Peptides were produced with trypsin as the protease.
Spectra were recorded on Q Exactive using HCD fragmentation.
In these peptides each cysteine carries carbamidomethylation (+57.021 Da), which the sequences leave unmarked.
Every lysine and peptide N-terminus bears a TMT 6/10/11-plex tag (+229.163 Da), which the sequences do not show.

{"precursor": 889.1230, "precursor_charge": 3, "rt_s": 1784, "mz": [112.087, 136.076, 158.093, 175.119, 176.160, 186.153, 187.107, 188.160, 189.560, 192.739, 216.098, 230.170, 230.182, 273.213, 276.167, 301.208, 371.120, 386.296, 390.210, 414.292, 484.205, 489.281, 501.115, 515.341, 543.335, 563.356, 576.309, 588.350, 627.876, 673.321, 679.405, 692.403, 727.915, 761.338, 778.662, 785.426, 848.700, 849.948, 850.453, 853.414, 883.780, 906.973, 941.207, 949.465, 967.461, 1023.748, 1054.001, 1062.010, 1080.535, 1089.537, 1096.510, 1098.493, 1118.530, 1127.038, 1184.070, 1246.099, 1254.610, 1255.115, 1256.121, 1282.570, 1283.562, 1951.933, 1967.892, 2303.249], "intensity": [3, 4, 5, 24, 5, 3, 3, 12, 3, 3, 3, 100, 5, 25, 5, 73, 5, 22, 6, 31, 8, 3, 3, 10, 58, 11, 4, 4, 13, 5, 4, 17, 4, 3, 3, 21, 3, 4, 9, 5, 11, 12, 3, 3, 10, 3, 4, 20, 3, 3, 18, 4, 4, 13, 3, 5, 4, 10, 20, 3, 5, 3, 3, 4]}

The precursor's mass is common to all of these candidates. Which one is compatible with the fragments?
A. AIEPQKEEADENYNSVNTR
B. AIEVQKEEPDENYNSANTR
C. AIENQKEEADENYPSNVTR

Candidate A. Matching b and y ions: 21 for A, 8 for B and 10 for C.

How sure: confident
Fragment annotation: 112.087 immonium R-17, 136.076 immonium Y, 158.093 y1-17, 175.119 y1, 187.107 internal-SV, 216.098 internal-NT, 230.170 cleaved tag, 273.213 a1, 276.167 y2, 301.208 b1, 386.296 a2, 390.210 y3, 414.292 b2, 489.281 y4, 515.341 a3, 543.335 b3, 563.356 b6(2+), 576.309 y5, 627.876 b7(2+), 673.321 y6-17, 692.403 b8(2+), 727.915 b9(2+), 785.426 b10(2+), 849.948 b11(2+), 853.414 y7, 906.973 b12(2+), 949.465 y14(2+), 967.461 y8, 1062.010 y16(2+), 1080.535 b15-17(2+), 1096.510 y9, 1282.570 y11, 1283.562 y11 M+1